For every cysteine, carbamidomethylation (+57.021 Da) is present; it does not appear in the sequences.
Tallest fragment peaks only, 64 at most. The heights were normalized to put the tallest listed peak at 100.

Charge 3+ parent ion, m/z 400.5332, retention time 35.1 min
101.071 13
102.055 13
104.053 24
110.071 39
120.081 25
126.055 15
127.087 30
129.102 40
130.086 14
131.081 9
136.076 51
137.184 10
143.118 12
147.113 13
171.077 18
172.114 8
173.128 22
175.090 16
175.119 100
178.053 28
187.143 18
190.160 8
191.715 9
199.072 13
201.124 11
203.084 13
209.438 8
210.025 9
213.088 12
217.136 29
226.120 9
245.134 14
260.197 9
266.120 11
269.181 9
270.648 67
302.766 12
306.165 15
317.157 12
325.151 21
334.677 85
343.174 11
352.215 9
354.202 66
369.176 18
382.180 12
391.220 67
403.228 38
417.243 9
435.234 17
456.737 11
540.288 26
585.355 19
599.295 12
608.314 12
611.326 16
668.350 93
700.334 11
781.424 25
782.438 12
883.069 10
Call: ESAMLGAHLDR (almost certain)
PTMs: none
Chemical formula: C49H82N16O17S
Calculated mass: 1198.5765 Da
Explained intensity: 51%
Cleavages seen: 7 of 10
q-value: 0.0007
Labelled peaks: 102.055 = a1 | 104.053 = imm. M | 110.071 = imm. H | 175.090 = internal AM-CO | 175.119 = y1 | 199.072 = b2-H2O | 203.084 = internal AM | 217.136 = internal ML-CO | 245.134 = internal ML | 270.648 = y4++ | 306.165 = y5++ | 334.677 = y6++ | 391.220 = y7++ | 403.228 = y3 | 456.737 = y8++ | 540.288 = y4 | 611.326 = y5 | 668.350 = y6 | 781.424 = y7

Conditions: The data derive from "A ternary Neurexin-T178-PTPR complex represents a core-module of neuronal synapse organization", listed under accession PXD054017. Species listed for the study: Mus musculus and Rattus norvegicus. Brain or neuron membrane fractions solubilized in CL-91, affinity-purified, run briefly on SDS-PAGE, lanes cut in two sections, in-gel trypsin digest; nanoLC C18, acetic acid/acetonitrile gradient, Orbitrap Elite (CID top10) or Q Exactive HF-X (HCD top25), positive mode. Sample details: genotype: T178B knockdown (shRNA); treatment: affinity purification with anti-PTPRS; method: Q Exactive HF-X, HCD top25. Digestion was done with trypsin.